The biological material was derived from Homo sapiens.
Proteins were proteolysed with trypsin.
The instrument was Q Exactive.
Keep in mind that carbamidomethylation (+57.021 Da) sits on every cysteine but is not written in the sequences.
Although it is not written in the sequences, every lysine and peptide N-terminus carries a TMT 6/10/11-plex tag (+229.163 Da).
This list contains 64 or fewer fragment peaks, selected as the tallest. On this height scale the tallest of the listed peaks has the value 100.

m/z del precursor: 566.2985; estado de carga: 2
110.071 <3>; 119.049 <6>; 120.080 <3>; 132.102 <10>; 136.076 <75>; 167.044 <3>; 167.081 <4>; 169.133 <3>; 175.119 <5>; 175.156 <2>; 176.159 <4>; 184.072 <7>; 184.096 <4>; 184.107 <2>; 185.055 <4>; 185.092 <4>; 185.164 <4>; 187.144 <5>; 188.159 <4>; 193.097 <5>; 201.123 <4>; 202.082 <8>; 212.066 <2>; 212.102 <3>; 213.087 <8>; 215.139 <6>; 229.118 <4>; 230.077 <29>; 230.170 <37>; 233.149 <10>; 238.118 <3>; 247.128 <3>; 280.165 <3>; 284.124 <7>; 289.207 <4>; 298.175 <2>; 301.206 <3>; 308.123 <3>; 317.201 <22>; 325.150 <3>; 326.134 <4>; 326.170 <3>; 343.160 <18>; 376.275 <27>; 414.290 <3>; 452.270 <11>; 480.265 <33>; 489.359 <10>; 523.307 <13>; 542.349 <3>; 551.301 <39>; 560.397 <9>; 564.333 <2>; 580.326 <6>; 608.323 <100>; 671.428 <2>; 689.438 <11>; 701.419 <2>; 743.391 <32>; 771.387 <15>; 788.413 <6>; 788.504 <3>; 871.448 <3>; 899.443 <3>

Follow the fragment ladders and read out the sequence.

The precursor has m/z 566.2985 and charge 2+, which gives a neutral mass of 1130.582 Da.

The b-ion series, read from the N-terminus, with a start of 1.007 (one proton):
b1 317.201: +316.194 = S with the terminal +229.16
b2 480.265: +163.064 = Y
b3 551.301: +71.036 = A
b4 608.323: +57.022 = G
b5 771.387: +163.064 = Y
b6 899.443: +128.056 = Q
What is left from the last b ion to MH+ less water: 214.14 = a mass that would fit L/I + T

These singly charged ions give only part of the sequence: SYAGYQ[214.14].

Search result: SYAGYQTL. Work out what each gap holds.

214.14 Da is TL, whose residues add up to 214.132.
Total: 1130.581 Da calculated, 1130.582 Da from the precursor.

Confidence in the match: 0.99
Marked peaks:
608.323 b4
136.076 immonium Y
551.301 b3
230.170 tag ion
480.265 b2
743.391 a5
317.201 b1
771.387 b5
523.307 a3
452.270 a2
233.149 y2
132.102 y1
580.326 a4
215.139 y2-18
289.207 a1
899.443 b6
871.448 a6